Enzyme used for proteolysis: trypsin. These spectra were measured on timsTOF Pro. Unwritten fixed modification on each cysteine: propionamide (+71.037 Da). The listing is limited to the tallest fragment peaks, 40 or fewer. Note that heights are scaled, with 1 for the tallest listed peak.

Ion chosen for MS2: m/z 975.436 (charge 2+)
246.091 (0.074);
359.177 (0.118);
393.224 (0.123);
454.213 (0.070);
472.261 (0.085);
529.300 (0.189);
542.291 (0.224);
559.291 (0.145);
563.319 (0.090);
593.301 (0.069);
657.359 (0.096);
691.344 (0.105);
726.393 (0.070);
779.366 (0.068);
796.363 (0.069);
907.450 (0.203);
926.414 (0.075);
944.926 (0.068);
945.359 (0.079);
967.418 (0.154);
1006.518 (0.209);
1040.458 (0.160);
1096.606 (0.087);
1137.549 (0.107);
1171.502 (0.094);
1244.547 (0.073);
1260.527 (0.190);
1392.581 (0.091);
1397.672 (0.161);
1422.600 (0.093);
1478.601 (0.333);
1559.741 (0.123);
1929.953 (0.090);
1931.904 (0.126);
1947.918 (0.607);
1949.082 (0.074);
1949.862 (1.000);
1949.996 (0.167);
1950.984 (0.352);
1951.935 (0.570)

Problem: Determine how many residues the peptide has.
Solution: 17 residues long.

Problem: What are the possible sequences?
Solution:
1) ACLISMGYNM(ox)GEAEFAR [95%]

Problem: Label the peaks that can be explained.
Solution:
- 1949.862: prec
- 1478.601: y13
- 1260.527: y11
- 1040.458: y9
- 559.291: b5
- 393.224: y3
- 359.177: b3
- 1171.502: b10
- 472.261: b4
- 926.414: y8
- 246.091: b2
- 796.363: y14++
- 593.301: y5
- 779.366: y7

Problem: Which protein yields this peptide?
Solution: Isoform 2 of Alpha-actinin-1 (ACTN1, P12814-2), residues 773 to 789; the same sequence is also encoded elsewhere (other genes: 2).